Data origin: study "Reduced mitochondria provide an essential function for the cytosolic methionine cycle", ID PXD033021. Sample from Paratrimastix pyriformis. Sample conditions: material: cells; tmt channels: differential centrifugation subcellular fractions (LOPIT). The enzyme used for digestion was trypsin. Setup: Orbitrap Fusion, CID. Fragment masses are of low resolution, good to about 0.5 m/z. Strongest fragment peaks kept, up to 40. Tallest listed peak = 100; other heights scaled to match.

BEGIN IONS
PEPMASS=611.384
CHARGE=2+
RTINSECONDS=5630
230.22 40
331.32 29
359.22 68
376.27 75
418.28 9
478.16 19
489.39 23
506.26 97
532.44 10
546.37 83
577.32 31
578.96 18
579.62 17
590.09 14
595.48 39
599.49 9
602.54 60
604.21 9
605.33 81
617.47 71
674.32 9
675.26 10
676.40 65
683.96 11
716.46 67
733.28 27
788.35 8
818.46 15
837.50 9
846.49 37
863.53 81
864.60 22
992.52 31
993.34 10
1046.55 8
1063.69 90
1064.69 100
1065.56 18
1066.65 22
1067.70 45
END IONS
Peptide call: [+229.1629]-EFVAGLK[+229.1629]
Confidence in the match: 99%
Calculated mass: 1220.7535 Da; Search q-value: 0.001; Species: Paratrimastix pyriformis; Measured neutral mass: 1220.753 Da; Order taken from the database: none
Ion assignments:
331.32 → a(1)
359.22 → b(1)
376.27 → y(1)
478.16 → a(2)
489.39 → y(2)
506.26 → b(2)
546.37 → y(3)
577.32 → a(3)
602.54 → parent-H2O++
605.33 → b(3)
617.47 → y(4)
676.40 → b(4)
716.46 → y(5)
733.28 → b(5)
818.46 → a(6)
846.49 → b(6)
863.53 → y(6)
864.60 → y(6) iso1